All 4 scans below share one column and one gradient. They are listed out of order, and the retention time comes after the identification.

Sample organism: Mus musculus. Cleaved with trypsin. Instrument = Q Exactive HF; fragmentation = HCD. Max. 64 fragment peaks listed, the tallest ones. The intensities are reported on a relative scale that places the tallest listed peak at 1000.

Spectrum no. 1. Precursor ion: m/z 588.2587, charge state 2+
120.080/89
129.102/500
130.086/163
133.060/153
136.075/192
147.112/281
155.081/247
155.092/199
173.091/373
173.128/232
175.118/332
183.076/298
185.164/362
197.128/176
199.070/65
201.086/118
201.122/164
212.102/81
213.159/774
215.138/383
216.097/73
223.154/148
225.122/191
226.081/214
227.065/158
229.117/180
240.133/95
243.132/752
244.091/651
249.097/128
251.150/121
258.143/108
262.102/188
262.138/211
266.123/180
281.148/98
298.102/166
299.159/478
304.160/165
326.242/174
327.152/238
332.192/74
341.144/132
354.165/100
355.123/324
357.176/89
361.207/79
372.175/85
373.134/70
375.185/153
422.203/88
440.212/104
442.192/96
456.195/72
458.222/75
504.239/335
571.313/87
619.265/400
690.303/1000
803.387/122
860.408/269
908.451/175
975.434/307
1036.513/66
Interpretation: EADGLADAEER [confident]
Identified fragments: 175.118 = y1, 304.160 = y2, 504.239 = y4, 619.265 = y5, 690.303 = y6, 803.387 = y7, 860.408 = y8, 975.434 = y9, 201.086 = b2, 373.134 = b4, 183.076 = b2-H2O, 298.102 = b3-H2O, 355.123 = b4-H2O, 173.091 = a2, 244.091 = int(ADG), 357.176 = int(ADGL)
RT: 30.3 min

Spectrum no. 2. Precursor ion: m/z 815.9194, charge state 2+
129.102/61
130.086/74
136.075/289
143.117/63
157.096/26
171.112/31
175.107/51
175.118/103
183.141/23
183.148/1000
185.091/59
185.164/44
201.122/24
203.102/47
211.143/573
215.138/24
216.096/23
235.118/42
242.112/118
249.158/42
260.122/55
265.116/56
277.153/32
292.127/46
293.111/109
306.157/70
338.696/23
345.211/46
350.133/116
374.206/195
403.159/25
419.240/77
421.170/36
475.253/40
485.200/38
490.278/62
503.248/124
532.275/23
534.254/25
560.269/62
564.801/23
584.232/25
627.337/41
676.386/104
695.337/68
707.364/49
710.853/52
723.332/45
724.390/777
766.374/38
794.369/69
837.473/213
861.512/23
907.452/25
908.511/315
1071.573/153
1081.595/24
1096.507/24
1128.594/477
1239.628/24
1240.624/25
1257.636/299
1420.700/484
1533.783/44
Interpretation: PIYEGYALPHAIMR [confident]
Identified fragments: 175.118 = y1, 306.157 = y2, 419.240 = y3, 490.278 = y4, 627.337 = y5, 724.390 = y6, 837.473 = y7, 908.511 = y8, 1071.573 = y9, 1128.594 = y10, 564.801 = y10++, 1257.636 = y11, 1420.700 = y12, 710.853 = y12++, 1533.783 = y13, 211.143 = b2, 374.206 = b3, 503.248 = b4, 560.269 = b5, 723.332 = b6, 794.369 = b7, 907.452 = b8, 707.364 = y6-NH3, 1239.628 = y11-H2O, 183.148 = a2, 475.253 = a4, 532.275 = a5, 695.337 = a6, 766.374 = a7, 235.118 = int(PH), 249.158 = int(IY-CO), 265.116 = int(YE-CO), 277.153 = int(IY), 292.127 = int(GYA), 293.111 = int(YE), 350.133 = int(YEG), 421.170 = int(EGYA), 136.075 = Imm-Y, 1240.624 = y11-H2O 13C
RT: 81.2 min

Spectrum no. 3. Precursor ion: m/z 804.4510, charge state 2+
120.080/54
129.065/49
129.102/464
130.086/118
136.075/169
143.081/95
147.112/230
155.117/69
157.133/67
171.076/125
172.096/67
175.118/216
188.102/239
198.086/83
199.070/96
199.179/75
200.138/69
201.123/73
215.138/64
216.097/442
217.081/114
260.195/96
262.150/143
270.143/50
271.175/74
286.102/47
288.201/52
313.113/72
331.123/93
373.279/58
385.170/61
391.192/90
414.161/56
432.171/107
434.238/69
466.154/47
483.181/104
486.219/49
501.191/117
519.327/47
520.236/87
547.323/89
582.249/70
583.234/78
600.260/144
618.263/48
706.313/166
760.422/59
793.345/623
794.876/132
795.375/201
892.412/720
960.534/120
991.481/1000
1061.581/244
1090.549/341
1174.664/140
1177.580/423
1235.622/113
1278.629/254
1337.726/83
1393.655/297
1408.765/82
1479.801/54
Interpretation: KAAYLTSLNSADLLK [confident]
Identified fragments: 147.112 = y1, 260.195 = y2, 373.279 = y3, 760.422 = y7, 960.534 = y9, 1061.581 = y10, 1174.664 = y11, 1337.726 = y12, 1408.765 = y13, 1479.801 = y14, 200.138 = b2, 271.175 = b3, 434.238 = b4, 547.323 = b5, 1235.622 = b12, 129.102 = y1-H2O, 130.086 = y1-NH3, 519.327 = a5, 136.075 = Imm-Y
RT: 70.0 min

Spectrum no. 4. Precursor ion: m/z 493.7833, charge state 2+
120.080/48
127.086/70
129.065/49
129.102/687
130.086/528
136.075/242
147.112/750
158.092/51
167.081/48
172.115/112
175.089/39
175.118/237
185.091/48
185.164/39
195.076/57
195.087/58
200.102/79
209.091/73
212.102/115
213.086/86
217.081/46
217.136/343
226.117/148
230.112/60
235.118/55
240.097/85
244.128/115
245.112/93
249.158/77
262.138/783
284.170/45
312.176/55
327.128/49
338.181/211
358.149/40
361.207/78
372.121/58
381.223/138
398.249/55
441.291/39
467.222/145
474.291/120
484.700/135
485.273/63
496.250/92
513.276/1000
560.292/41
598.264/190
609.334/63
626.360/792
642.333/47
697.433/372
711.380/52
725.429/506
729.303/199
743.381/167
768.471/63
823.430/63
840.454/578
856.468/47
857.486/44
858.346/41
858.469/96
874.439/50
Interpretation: RLQDLVDK [confident]
Identified fragments: 147.112 = y1, 262.138 = y2, 361.207 = y3, 474.291 = y4, 398.249 = b3, 513.276 = b4, 626.360 = b5, 725.429 = b6, 840.454 = b7, 129.102 = y1-H2O, 130.086 = y1-NH3, 244.128 = y2-H2O, 245.112 = y2-NH3, 381.223 = b3-NH3, 496.250 = b4-NH3, 609.334 = b5-NH3, 823.430 = b7-NH3, 697.433 = a6, 485.273 = precursor-NH3++
RT: 30.0 min